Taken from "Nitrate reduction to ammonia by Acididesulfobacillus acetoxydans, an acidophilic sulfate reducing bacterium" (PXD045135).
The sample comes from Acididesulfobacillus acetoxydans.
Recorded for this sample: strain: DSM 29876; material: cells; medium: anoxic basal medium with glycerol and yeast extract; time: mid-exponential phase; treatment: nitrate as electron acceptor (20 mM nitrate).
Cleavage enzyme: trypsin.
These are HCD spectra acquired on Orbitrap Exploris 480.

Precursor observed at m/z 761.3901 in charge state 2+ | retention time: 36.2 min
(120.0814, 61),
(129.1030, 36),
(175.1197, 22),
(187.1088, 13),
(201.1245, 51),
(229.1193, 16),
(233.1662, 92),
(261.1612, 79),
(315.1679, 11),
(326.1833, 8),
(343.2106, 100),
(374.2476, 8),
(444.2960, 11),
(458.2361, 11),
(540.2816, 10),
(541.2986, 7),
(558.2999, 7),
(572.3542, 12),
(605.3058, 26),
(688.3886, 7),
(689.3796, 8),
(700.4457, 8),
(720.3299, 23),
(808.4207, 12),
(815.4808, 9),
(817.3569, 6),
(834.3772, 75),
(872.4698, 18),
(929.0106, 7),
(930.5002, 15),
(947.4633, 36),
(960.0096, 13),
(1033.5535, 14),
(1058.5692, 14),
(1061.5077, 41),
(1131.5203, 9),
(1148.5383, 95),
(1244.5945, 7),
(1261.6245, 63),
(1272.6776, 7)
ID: FLLSNLNDFDPAR - confident, 99%
PTMs: none
Theoretical neutral mass: 1520.7623 Da
Mass error: +2.2 ppm
Share of listed intensity explained: 78%
Stretches of unproven order: F1-L2, P11-A12
Marked peaks:
(120.0814, 61) imm F,
(129.1030, 36) unassigned,
(175.1197, 22) y(1),
(187.1088, 13) unassigned,
(201.1245, 51) internal LS,
(229.1193, 16) unassigned,
(233.1662, 92) a(2),
(261.1612, 79) b(2),
(315.1679, 11) internal LSN,
(326.1833, 8) y(3)-17,
(343.2106, 100) y(3),
(374.2476, 8) b(3),
(444.2960, 11) unassigned,
(458.2361, 11) y(4),
(540.2816, 10) unassigned,
(541.2986, 7) unassigned,
(558.2999, 7) b(5)-17,
(572.3542, 12) unassigned,
(605.3058, 26) y(5),
(688.3886, 7) unassigned,
(689.3796, 8) unassigned,
(700.4457, 8) unassigned,
(720.3299, 23) y(6),
(808.4207, 12) unassigned,
(815.4808, 9) unassigned,
(817.3569, 6) y(7)-17,
(834.3772, 75) y(7),
(872.4698, 18) unassigned,
(929.0106, 7) unassigned,
(930.5002, 15) unassigned,
(947.4633, 36) y(8),
(960.0096, 13) unassigned,
(1033.5535, 14) unassigned,
(1058.5692, 14) unassigned,
(1061.5077, 41) y(9),
(1131.5203, 9) y(10)-17,
(1148.5383, 95) y(10),
(1244.5945, 7) y(11)-17,
(1261.6245, 63) y(11),
(1272.6776, 7) unassigned
Likely co-fragmented peptide: DIAQLM[+15.9949]KAEGLIKDVETIQDDKQGVIR [z=4] - 229.12 [b(2)]; 444.30 [y(4)]; 541.30 [b(5)]; 572.35 [y(5)]; 700.45 [y(6)]; 815.48 [y(7)]; 930.50 [y(8)]; 1058.57 [y(9)]